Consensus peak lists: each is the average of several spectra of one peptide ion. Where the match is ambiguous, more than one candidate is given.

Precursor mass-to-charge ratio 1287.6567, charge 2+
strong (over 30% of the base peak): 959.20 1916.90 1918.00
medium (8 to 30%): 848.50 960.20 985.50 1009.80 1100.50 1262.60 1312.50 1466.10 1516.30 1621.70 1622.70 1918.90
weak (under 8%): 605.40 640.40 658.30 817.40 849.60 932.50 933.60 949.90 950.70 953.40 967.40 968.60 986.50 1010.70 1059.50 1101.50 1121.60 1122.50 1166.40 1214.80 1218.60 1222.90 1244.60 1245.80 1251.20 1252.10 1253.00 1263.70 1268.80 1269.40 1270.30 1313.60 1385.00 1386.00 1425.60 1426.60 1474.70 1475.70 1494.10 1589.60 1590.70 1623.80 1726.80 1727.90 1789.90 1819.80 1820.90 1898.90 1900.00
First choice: GWTIVTPPTPVIPDDHPLWMSSK - very high, 99%
Calculated monoisotopic mass: 2573.2988 Da
Bond coverage: 9 of 22
Order not shown by the fragments: G1-V5, P8-T9, P10-V11, P13-D14, P17-K23
Peak assignments: y7 (848.50); y8 (985.50); y9 (1100.50); y11 (1312.50); y12 (1425.60); y14 (1621.70); y16 (1819.80); y17 (1916.90); y17 2+ (959.20); y18 2+ (1009.80); b6 (658.30); b9 (953.40); b12 (1262.60); b14 (1474.70); b15 (1589.60); b16 (1726.80); y8-H2O (967.40); y17-H2O (1898.90); b6-H2O (640.40); b12-H2O (1244.60); a11 (1121.60); y7 M+1 (849.60); y8-H2O M+1 (968.60); y8 M+1 (986.50); y9 M+1 (1101.50); b12 M+1 (1263.70); y11 M+1 (1313.60); y12 M+1 (1426.60); b14 M+1 (1475.70); b15 M+1 (1590.70); y14 M+1 (1622.70); b16 M+1 (1727.90); y16 M+1 (1820.90); y17-H2O M+1 (1900.00); y17 M+1 (1918.00)

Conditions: In terms of species, the sample is from Rattus norvegicus. The fragmentation method was CID. The fragment scans are low resolution (about ±0.5 m/z).